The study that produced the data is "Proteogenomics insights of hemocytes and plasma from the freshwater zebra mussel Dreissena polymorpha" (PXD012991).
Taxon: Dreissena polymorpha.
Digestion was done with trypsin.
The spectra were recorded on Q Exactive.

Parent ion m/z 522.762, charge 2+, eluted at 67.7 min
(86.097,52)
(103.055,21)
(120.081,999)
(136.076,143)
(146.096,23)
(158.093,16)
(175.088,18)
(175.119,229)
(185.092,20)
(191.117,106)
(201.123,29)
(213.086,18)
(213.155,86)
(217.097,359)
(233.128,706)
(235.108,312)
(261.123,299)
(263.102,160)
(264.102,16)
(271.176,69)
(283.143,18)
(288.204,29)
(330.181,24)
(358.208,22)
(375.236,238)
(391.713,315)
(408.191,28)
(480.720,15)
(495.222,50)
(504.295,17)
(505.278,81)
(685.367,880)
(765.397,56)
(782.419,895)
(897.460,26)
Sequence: FDPYFSLR
Probability correct: 99%
Matched intensity: 89%
Source protein: 60S ribosomal protein L13 (DPMN_177720, A0A9D4IKG3)
Observed mass: 1043.509 Da
What each peak is:
175.119  y1
288.204  y2
375.236  y3
685.367  y5
782.419  y6
391.713  y6^2
263.102  b2
158.093  y1-NH3
271.176  y2-NH3
358.208  y3-NH3
504.295  y4-H2O
505.278  y4-NH3
765.397  y6-NH3
235.108  a2
185.092  int. DP-CO
201.123  int. SL
213.086  int. DP
233.128  int. PY-CO
261.123  int. PY
408.191  int. PYF
495.222  int. PYFS
86.097  imm(L/I)
120.081  imm(F)
136.076  imm(Y)